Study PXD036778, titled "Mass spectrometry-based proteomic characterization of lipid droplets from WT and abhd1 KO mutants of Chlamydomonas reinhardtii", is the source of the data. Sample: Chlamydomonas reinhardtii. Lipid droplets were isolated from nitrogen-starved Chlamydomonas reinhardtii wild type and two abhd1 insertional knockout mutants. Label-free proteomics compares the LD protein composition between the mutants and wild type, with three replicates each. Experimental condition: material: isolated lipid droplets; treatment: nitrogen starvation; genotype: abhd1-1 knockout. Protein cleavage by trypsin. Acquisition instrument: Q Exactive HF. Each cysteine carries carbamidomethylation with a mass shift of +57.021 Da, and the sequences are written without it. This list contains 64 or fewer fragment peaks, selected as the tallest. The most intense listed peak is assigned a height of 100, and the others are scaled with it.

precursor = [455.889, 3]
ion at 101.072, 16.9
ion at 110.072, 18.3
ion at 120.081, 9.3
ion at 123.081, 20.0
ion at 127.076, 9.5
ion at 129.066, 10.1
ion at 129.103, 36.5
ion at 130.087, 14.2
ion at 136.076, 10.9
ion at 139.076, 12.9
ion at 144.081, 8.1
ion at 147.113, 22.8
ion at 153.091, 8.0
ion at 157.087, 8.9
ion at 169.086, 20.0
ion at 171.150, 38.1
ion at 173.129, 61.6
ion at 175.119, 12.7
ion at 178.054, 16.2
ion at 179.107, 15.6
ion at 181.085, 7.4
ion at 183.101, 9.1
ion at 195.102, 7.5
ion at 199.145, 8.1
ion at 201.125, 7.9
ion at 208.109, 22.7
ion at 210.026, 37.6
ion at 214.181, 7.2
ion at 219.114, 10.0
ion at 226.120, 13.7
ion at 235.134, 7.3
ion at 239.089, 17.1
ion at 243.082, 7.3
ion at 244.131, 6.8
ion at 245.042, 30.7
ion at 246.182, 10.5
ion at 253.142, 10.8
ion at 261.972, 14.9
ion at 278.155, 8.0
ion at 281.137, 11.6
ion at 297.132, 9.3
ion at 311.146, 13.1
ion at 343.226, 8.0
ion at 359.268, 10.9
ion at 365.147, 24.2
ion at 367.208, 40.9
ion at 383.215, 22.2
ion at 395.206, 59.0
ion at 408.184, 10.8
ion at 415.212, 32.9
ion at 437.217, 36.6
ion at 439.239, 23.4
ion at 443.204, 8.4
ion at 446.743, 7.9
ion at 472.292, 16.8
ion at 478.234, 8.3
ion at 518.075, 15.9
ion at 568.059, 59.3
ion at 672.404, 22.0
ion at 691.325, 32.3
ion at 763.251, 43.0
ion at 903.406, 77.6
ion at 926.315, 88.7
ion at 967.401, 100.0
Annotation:
147.113 y1
278.155 y2
415.212 y3
208.109 y3(2+)
691.325 y5
967.401 y7
199.145 b2
129.103 y1-H2O
130.087 y1-NH3
903.406 y7-CH4SO
171.150 a2
110.072 imm H
120.081 imm F
Top hit: VVSIEM[Oxidation]FEHMK
Probability correct: 0.99
Matched intensity: 30%
Cleavages seen: 6 of 10
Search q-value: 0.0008
Source protein: Uncharacterized protein (CHLRE_09g398700v5, A0A2K3DCZ6)
Location: 212-222
Taxon: Chlamydomonas reinhardtii
Measured neutral mass: 1364.645 Da
Residues whose order the peaks leave open: S3-I4, E5-M6, F7-E8